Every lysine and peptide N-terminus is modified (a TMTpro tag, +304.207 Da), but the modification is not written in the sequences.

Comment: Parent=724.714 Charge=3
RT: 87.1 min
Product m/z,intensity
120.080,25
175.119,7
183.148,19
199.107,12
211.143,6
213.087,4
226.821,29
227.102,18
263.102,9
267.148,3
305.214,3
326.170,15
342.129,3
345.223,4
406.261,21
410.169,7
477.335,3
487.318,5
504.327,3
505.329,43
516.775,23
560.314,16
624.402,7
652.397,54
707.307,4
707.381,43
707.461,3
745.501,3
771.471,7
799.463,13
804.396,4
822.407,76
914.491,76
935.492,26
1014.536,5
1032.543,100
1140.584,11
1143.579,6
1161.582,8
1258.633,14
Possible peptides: {"TVFFDPEPIDFSQAVR": "secure"}
PTMs: only the fixed ones
Chemical formula: C95[13C]7H151N21[15N]2O29
Theoretical neutral mass: 2171.1224 Da
Intensity explained: 94%
Backbone bonds with an ion: 13 of 15
Source protein: TonB-like protein (Bd0180, Q6MRB1)
Position in protein: 37-52
Order taken from the database: S12-Q13, A14-V15
Peak labels:
m/z 175.119: y1
m/z 345.223: y3
m/z 560.314: y5
m/z 707.381: y6
m/z 822.407: y7
m/z 935.492: y8
m/z 1032.543: y9
m/z 516.775: y9++
m/z 1161.582: y10
m/z 1258.633: y11
m/z 406.261: b1
m/z 505.329: b2
m/z 652.397: b3
m/z 799.463: b4
m/z 914.491: b5
m/z 1140.584: b7
m/z 804.396: y7-H2O
m/z 1014.536: y9-H2O
m/z 1143.579: y10-H2O
m/z 487.318: b2-H2O
m/z 477.335: a2
m/z 624.402: a3
m/z 771.471: a4
m/z 183.148: int. PI-CO
m/z 199.107: int. PE-CO
m/z 211.143: int. PI
m/z 213.087: int. DP
m/z 227.102: int. PE
m/z 263.102: int. FD
m/z 326.170: int. PID
m/z 342.129: int. DPE
m/z 410.169: int. FFD
m/z 120.080: imm. F
m/z 305.214: cleaved tag

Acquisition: Material from Bdellovibrio bacteriovorus HD100 was analysed. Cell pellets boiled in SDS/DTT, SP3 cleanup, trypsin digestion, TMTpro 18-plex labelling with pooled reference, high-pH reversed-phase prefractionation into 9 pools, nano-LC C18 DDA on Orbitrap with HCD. Conditions of this sample: strain: HD100 and K-12 MG1655; material: cell pellet; genotype: wild type; medium: Ca/HEPES buffer. The digest was prepared with trypsin. Data acquired on Orbitrap Fusion Lumos.